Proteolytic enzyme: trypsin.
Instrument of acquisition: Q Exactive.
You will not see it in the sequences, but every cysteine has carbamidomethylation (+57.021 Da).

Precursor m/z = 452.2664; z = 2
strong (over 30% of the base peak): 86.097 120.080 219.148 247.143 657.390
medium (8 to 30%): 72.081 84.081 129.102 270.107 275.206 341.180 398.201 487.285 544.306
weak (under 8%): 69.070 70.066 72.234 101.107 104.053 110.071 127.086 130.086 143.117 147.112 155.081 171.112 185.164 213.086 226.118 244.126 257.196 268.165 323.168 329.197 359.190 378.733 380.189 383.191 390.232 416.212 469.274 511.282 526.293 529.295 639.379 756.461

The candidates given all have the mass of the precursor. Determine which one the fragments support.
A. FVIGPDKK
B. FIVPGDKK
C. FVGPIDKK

The answer is FVIGPDKK, option A. For the b and y ions, the match counts are 10 for A, 6 for B and 8 for C.

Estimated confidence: very strong
Assignments: 70.07 [immonium P], 72.08 [immonium V], 84.08 [immonium K-NH3], 86.10 [immonium L/I], 101.11 [immonium K], 120.08 [immonium F], 127.09 [int(GP-CO)], 129.10 [y1-H2O], 130.09 [y1-NH3], 143.12 [int(IG-CO)], 147.11 [y1], 155.08 [int(GP)], 171.11 [int(IG)], 213.09 [int(PD)], 219.15 [a2], 244.13 [int(DK)], 247.14 [b2], 257.20 [y2-H2O], 268.17 [int(IGP)], 270.11 [int(GPD)], 275.21 [y2], 329.20 [y6 2+], 341.18 [int(PDK)], 378.73 [y7 2+], 383.19 [int(IGPD)], 390.23 [y3], 398.20 [int(GPDK)], 469.27 [y4-H2O], 487.29 [y4], 526.29 [y5-H2O], 544.31 [y5], 639.38 [y6-H2O], 657.39 [y6], 756.46 [y7]